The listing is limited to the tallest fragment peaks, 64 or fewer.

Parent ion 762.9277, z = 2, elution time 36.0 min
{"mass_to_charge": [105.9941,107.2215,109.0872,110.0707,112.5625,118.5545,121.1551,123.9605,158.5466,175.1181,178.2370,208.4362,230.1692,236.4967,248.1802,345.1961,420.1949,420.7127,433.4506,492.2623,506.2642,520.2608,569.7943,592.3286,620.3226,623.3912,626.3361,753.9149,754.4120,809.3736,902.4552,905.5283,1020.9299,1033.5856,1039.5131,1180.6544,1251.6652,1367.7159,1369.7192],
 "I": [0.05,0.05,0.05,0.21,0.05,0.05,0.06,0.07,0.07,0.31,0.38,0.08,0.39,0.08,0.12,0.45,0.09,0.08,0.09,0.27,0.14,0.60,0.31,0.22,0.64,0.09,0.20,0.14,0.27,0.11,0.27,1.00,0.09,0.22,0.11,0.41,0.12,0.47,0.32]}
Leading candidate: [+229.1629]-DFQPGQHVIVR - firm, 99%
PTMs: a TMT 6/10/11-plex tag on the N-terminus; Formula: C66[13C]4H110N19[15N]O18; Calculated monoisotopic mass: 1523.8412 Da; Mass error: -0.2 ppm; Bonds covered: 8 of 10; Order taken from the database: P4-Q6
Peak identities:
y1 175.1181
y5 623.3912
y8 905.5283
y9 1033.5856
y10 1180.6544
b1 345.1961
b2 492.2623
b3 620.3226
b6 902.4552
b7 1039.5131
b7(2+) 520.2608
b8(2+) 569.7943
b9 1251.6652
b9(2+) 626.3361
a3 592.3286
parent-H2O(2+) 753.9149
parent-NH3(2+) 754.4120
internal PGQH 420.1949
immonium H 110.0707
cleaved tag 230.1692

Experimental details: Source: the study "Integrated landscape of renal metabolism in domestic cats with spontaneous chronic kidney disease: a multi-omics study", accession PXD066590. Sample source (organism): Felis catus. The sample: material: kidney cortex. The proteins were cleaved with trypsin. The mass spectrometer was Orbitrap Fusion Lumos.